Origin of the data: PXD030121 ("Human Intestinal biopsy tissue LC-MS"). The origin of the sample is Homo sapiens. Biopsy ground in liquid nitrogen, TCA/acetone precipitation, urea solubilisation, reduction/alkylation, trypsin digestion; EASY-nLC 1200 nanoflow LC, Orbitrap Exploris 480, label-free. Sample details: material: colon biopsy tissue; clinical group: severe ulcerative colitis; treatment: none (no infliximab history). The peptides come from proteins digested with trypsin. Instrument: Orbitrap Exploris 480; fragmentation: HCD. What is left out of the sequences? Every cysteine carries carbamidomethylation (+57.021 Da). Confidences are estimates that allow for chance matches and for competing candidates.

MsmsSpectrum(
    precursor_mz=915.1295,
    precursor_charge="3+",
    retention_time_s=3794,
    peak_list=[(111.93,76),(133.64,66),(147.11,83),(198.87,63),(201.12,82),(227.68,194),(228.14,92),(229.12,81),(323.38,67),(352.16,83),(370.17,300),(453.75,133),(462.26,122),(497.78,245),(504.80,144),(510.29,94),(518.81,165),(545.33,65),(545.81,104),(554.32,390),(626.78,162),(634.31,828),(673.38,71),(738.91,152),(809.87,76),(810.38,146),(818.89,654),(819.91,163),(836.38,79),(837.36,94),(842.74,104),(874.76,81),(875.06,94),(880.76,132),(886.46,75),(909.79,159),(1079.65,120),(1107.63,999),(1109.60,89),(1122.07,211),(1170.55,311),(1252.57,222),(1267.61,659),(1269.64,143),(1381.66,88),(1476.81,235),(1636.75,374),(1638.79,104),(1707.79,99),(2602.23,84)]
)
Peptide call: RKPADLQNLAPGTNPPFMTFDGEVK
Match confidence: strong, 90%
PTMs: none
Chemical formula: C122H191N33O37S
Monoisotopic mass: 2742.3799 Da
Cleavages seen: 7 of 24
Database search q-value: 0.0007
Species: Homo sapiens
Precursor neutral mass: 2742.367 Da
Residues the ladder does not order: R1-N8, P11-T13, P16-V24
Annotated peaks: 147.11 (y1); 201.12 (int(DL-CO)); 228.14 (int(NL)); 229.12 (int(DL)); 370.17 (int(PGTN)); 453.75 (b8-NH3++); 462.26 (b8++); 510.29 (b9-NH3++); 518.81 (b9++); 545.81 (b10-NH3++); 554.32 (b10++); 634.31 (y11++); 738.91 (b14++); 809.87 (y15-H2O++); 810.38 (y15-NH3++); 818.89 (y15++); 1107.63 (b10); 1170.55 (y10); 1267.61 (y11); 1381.66 (y12); 1476.81 (b14); 1636.75 (y15); 1707.79 (y16)